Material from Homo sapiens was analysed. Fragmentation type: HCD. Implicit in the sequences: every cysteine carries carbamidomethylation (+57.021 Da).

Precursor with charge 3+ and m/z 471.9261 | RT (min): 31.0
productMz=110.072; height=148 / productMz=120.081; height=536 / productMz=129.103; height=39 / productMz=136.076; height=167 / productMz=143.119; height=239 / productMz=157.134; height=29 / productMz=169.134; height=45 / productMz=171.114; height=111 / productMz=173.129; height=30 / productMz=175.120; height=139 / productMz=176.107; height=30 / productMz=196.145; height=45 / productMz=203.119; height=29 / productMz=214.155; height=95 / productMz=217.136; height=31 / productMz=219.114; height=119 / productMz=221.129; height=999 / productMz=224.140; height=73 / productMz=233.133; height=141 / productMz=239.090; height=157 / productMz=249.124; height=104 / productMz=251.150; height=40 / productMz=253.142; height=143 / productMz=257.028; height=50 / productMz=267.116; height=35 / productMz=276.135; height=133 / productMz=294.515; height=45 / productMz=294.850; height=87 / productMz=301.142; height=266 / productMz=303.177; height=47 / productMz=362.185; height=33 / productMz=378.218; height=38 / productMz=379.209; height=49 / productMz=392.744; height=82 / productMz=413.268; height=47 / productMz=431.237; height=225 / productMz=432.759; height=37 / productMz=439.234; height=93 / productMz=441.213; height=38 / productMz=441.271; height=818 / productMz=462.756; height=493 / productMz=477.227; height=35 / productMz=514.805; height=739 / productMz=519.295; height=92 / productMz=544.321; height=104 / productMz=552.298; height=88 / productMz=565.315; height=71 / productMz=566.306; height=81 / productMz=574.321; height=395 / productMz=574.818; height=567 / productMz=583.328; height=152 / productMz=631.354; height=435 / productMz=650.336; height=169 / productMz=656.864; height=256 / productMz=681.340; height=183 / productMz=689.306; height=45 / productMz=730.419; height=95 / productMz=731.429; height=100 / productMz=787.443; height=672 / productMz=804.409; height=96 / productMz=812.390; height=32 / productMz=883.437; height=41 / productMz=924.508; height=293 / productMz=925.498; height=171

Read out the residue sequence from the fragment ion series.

Charge 3+ and m/z 471.9261 put the neutral mass of the precursor at 1412.756 Da.

y series, read from the C-terminus, starting from water plus a proton (19.018):
y1 175.120: +156.102 = R
y2 303.177: +128.057 = Q
y3 431.237: +128.060 = Q
y4 544.321: +113.084 = L/I
y5 631.354: +87.033 = S
y6 730.419: +99.065 = V
y7 787.443: +57.024 = G
y8 924.508: +137.065 = H
MH+ exceeds the last y ion by 489.26, corresponding to an unread stretch

These singly charged ions give only part of the sequence: <gap 489.26>HGVSLQQR. Read L as L or I.

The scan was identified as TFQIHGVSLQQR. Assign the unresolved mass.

TFQI accounts for the 489.26 gap (calc. 489.259).
Peptide mass: 1412.752 Da (calculated).

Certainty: confident, 99%
Interpreted peaks: y1 = 175.12; y2 = 303.18; y3 = 431.24; y4 = 544.32; y5 = 631.35; y6 = 730.42; y7 = 787.44; y8 = 924.51; y8^2+ = 462.76; y9^2+ = 519.30; y10^2+ = 583.33; y11^2+ = 656.86; b2 = 249.12; y10-18^2+ = 574.32; y10-17^2+ = 574.82; a2 = 221.13; int. IH = 251.15; int. FQ = 276.14; int. QIH = 379.21; Imm-H = 110.07; Imm-F = 120.08